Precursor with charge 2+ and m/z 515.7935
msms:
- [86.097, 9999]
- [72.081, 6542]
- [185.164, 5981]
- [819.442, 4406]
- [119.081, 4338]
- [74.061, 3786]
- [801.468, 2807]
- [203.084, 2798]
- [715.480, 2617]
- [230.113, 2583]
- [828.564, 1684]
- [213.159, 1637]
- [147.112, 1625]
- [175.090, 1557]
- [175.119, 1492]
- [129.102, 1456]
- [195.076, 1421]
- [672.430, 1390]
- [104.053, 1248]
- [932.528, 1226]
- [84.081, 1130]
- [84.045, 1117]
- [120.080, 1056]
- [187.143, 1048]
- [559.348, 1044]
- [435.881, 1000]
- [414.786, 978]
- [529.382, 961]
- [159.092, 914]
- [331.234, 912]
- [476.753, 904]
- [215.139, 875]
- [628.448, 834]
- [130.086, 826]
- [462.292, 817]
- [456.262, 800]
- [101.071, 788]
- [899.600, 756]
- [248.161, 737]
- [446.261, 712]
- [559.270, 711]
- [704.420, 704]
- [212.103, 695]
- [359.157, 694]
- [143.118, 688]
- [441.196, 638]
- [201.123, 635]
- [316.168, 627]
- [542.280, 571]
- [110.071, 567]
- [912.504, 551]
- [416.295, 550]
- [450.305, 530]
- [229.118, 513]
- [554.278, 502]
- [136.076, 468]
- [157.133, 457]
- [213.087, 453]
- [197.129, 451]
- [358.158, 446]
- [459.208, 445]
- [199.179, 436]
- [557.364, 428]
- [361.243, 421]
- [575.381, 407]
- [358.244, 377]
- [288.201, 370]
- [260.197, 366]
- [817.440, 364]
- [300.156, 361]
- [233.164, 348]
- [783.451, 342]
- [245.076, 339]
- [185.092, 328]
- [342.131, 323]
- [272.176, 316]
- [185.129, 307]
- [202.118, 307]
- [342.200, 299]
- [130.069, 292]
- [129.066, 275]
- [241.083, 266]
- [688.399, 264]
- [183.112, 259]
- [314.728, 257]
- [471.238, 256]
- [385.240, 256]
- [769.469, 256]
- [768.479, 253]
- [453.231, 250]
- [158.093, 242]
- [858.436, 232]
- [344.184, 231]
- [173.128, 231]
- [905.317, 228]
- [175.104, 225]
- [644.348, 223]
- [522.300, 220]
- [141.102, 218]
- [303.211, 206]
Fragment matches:
147.112	y1
260.197	y2
331.234	y3
446.261	y4
559.348	y5
672.430	y6
801.468	y7
230.113	b2
359.157	b3
129.102	y1-H2O
130.086	y1-NH3
783.451	y7-H2O
912.504	y8-NH3
456.262	y8-H2O²⁺
212.103	b2-H2O
213.087	b2-NH3
342.131	b3-NH3
74.061	a1
202.118	a2
300.156	int LDA
342.200	int ILD
471.238	int EILD
84.045	Imm-E-H2O
84.081	Imm-K-NH3
86.097	Imm-L/I
101.071	Imm-Q
Proposed peptide: TQEILDALK - 0.90; else [+42.0106]-WSSLRALR - 0.05
PTMs: none; Share of listed intensity explained: 35%; Bond coverage: 7 of 8; Order not shown by the fragments: T1-Q2

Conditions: Organism: Homo sapiens. Recorded on Q Exactive.